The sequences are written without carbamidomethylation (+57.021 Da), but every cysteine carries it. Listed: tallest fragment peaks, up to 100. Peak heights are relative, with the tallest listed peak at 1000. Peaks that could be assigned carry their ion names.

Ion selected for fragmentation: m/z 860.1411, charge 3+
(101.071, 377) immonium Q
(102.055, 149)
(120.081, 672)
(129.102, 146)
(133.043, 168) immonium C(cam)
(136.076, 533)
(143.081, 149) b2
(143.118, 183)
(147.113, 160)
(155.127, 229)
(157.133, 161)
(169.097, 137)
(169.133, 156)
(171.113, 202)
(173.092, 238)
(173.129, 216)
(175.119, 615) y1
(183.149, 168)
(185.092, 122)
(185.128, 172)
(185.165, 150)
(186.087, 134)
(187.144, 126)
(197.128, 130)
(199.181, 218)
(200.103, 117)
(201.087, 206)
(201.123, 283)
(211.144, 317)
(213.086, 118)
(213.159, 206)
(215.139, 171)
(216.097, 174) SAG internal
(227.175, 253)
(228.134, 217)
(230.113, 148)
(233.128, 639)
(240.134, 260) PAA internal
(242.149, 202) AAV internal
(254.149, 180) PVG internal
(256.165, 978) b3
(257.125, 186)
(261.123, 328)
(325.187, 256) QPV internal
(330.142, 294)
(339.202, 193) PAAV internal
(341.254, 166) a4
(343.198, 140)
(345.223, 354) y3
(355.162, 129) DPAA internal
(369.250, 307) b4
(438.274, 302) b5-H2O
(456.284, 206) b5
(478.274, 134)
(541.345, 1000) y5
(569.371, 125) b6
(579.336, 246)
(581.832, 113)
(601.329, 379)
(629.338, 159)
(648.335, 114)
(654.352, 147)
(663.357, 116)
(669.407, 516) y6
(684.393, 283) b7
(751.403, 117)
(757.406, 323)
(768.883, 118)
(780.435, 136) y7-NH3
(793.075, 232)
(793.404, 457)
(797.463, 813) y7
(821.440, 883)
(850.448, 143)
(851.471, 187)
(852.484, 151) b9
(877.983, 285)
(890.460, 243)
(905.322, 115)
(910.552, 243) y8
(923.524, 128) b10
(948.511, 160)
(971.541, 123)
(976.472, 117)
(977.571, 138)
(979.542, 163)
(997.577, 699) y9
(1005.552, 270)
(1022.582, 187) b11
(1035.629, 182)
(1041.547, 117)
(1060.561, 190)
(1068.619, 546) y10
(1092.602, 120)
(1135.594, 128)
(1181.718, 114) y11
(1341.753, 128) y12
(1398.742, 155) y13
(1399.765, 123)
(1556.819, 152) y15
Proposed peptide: AALLSLDPAAVSAGCLASLQQPVGIR
Conf.: 0.99
Alternative assignments: none
Formula: C112H192N32O35S
Calculated mass: 2577.3949 Da
From protein: DNA-dependent protein kinase catalytic subunit (PRKDC, P78527)
Protein positions: 2866-2891
Precursor neutral mass: 2577.401 Da

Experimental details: Sample species: Homo sapiens. Experimental condition: material: prostate tissue (FFPE radical prostatectomy); extract: whole cell protein extract, SAX fractionated; method: Super-SILAC spike-in reference, Q Exactive. Fragment ions were generated by HCD.